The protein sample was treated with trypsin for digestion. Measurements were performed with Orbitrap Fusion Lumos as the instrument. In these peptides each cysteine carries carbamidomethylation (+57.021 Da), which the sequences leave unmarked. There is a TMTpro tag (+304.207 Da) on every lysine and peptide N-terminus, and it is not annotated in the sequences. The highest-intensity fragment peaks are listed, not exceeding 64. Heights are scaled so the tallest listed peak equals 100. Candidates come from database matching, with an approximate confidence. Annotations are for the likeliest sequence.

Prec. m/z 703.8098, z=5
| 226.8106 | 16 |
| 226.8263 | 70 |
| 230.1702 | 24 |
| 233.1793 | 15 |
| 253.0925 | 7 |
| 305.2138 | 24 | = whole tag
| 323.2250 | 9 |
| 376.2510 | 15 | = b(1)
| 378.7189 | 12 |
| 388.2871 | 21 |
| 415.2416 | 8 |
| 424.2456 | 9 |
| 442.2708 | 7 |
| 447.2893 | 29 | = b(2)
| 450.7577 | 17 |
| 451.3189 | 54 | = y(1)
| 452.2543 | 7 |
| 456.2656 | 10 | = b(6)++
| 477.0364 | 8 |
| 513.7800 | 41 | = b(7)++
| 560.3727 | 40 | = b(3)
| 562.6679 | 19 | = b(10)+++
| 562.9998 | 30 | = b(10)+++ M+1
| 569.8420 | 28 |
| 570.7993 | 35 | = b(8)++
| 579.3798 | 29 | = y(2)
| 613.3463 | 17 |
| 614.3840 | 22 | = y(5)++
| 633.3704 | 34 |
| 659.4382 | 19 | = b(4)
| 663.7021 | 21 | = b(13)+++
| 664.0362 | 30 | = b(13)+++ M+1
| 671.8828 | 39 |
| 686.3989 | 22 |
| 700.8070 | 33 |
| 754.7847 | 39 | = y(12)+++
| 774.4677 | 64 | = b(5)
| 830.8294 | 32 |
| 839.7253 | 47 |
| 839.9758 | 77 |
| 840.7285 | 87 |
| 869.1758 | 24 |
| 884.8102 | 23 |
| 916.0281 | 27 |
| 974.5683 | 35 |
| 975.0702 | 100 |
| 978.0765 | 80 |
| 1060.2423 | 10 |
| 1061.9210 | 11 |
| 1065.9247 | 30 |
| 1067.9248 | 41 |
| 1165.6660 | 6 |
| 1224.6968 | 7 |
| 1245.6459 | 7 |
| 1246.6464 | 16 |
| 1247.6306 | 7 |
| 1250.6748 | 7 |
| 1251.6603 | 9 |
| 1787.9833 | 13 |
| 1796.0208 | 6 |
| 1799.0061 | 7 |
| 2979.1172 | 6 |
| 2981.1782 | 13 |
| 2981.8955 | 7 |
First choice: AALVDHDNIKSTDISVKTDQK
P(correct): 0.99
Mods: only the fixed ones
Theoretical neutral mass: 3514.0149 Da
Precursor error: -0.6 ppm
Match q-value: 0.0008